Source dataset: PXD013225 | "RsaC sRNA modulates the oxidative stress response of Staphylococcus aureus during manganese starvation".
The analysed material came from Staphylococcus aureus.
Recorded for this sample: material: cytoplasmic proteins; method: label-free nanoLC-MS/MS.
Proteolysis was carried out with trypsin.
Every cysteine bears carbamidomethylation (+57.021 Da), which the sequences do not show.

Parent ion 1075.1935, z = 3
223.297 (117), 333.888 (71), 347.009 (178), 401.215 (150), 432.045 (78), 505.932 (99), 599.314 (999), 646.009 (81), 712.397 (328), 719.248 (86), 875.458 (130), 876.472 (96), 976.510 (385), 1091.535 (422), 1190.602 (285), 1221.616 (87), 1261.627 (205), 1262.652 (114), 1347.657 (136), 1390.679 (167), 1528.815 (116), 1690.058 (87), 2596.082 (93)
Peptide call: ALEGDAQYEEKILELMEAVDTYIPTPER
Assignment confidence: 90%
Molecular formula: C142H223N33O50S
Calculated mass: 3222.5642 Da
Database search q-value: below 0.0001
Precursor neutral mass: 3222.559 Da
Order not fixed by the main ion series: A1-I12, L13-M16, P24-T25, P26-R28
Marked peaks: {"401.215": "y3+", "599.314": "y5+", "712.397": "y6+", "875.458": "y7+", "976.510": "y8+", "1091.535": "y9+", "1190.602": "y10+", "1261.627": "y11+", "1390.679": "y12+", "1347.657": "b12+"}